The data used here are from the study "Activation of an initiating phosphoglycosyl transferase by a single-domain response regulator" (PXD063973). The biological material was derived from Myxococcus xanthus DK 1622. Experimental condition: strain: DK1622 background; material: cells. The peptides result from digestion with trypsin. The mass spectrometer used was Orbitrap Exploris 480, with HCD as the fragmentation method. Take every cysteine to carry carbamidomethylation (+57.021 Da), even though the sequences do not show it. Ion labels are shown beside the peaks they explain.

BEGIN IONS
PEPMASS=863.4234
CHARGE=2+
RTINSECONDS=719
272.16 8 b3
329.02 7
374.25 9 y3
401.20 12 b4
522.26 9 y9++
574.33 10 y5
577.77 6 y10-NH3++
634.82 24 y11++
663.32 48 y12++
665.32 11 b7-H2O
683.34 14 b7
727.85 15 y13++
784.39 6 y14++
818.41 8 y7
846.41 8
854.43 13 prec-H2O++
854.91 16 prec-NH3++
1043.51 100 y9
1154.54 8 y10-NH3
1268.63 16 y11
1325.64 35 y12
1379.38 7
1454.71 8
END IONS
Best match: TGLEGPQPQEDAEAKR
Conf.: confident, 99%
PTMs: none | Monoisotopic mass: 1724.8329 Da | Matched intensity: 93% | Cleavages seen: 8 of 15 | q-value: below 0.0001 | Protein's organism: Myxococcus xanthus | Neutral mass: 1724.832 Da | Order not fixed by the main ion series: T1-G2, P6-Q7, P8-Q9, E10-D11, A12-E13, A14-R16